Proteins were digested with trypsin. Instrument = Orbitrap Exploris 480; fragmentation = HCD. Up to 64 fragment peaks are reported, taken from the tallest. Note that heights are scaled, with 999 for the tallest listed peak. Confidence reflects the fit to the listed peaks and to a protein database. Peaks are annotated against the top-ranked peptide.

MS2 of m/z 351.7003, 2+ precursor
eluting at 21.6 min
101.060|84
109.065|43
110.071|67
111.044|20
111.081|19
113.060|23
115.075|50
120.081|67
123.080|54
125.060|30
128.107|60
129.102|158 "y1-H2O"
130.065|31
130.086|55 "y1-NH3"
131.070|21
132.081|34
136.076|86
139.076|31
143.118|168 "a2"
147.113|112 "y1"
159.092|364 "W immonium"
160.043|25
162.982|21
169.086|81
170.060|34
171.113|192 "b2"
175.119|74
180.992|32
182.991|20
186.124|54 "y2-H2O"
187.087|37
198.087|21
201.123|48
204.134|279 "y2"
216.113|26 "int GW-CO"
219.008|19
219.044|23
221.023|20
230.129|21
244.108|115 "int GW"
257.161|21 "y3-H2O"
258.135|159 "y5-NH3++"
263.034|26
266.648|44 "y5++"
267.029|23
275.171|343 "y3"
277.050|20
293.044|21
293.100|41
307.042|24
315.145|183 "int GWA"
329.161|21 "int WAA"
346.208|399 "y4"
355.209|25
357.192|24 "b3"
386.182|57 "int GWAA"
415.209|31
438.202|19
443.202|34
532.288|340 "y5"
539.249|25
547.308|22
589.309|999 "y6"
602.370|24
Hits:
1) LGWAAGK: high
Molecular formula: C33H51N9O8; Monoisotopic mass: 701.3861 Da; Share of listed intensity explained: 73%; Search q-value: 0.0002; Residues whose order the peaks leave open: none